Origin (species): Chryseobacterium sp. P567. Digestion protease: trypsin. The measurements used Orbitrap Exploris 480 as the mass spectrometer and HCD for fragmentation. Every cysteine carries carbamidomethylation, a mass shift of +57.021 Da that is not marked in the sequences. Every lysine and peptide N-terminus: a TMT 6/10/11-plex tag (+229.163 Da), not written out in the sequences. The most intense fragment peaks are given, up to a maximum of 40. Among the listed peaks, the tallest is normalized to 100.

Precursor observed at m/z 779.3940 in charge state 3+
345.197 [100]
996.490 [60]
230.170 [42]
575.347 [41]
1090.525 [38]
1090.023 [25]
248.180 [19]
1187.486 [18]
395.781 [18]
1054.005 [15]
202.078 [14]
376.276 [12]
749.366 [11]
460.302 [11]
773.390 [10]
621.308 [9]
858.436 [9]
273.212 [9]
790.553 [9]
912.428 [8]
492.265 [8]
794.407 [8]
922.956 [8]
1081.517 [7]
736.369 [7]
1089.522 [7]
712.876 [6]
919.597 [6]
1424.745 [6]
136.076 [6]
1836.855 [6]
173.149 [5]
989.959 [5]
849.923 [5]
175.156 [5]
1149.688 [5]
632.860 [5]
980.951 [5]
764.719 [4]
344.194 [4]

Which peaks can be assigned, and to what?
136.076: Imm-Y; 230.170: intact tag; 345.197: b1; 376.276: y1; 395.781: y3^2+; 460.302: y4^2+; 492.265: b2; 575.347: y6^2+; 621.308: b3; 632.860: y7^2+; 712.876: y8^2+; 749.366: b4; 773.390: prec-H2O^3+; 790.553: y3; 794.407: y9^2+; 849.923: y10-NH3^2+; 858.436: y10^2+; 912.428: b5; 919.597: y4; 922.956: y11^2+; 980.951: b12^2+; 996.490: y12^2+; 1149.688: y6; 1187.486: b7; 1424.745: y8

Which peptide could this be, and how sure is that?
N[Deamidated]FEQYCDTEEGKK
Match probability: 0.99
Also possible: nothing close

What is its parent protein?
Phosphoenolpyruvate carboxykinase (ATP) (pckA, A0A411DR61, Chryseobacterium indologenes), residues 513 to 525.

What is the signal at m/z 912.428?
The peak at m/z 912.428 is assigned to b5, which represents the first 5 residues (NFEQY), charge 1+.